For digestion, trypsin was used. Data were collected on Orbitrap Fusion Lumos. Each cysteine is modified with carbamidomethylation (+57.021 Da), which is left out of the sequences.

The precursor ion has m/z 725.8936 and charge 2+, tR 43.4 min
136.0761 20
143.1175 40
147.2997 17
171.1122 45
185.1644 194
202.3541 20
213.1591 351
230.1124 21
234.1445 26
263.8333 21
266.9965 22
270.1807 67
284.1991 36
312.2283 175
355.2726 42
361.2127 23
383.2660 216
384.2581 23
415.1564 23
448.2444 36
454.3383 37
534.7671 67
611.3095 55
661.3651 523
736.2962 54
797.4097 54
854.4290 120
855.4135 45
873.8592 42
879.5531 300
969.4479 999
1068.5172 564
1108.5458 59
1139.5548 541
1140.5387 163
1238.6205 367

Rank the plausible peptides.
VLVAVN(deam)GSVYDVSK - 98%

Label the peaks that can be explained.
imm(Y) 136.0761 | internal-VA-CO 143.1175 | internal-VA 171.1122 | a2+ 185.1644 | b2+ 213.1591 | y2+ 234.1445 | internal-VAV 270.1807 | internal-LVA 284.1991 | b3+ 312.2283 | a4+ 355.2726 | b4+ 383.2660 | y4+ 448.2444 | y10++ 534.7671 | y5+ 611.3095 | y7+ 797.4097 | y8+ 854.4290 | y9+ 969.4479 | y10+ 1068.5172 | y11+ 1139.5548 | y12+ 1238.6205

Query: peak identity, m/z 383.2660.
The peak at m/z 383.2660 is b4+: the first 4 residues (VLVA), charge 1+.

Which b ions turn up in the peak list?
b2, b3 and b4.

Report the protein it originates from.
LD12946p (MSBP, Q9VXM4), residues 100 to 113.